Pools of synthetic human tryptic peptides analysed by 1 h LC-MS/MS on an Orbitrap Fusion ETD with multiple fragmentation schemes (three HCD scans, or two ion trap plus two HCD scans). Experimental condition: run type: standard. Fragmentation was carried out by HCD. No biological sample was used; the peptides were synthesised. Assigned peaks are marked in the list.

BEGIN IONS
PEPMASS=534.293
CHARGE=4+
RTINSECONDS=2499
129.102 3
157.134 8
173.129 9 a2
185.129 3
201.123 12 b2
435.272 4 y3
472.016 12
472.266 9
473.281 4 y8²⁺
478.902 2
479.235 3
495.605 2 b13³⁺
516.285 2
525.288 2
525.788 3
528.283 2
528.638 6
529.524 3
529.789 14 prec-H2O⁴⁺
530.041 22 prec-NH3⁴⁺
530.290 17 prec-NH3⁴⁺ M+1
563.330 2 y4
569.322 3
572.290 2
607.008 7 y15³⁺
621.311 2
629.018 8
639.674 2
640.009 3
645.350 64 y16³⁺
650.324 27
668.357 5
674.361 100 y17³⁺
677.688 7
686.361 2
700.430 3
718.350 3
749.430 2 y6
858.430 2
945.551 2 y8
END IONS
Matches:
1. LSDNMC[Carbamidomethyl]LKVKPVVSQFLR, probability 90%
Mods: carbamidomethylation on C6 | Elemental formula: C94H160N26O26S2 | Share of listed intensity explained: 67% | Bonds covered: 8 of 17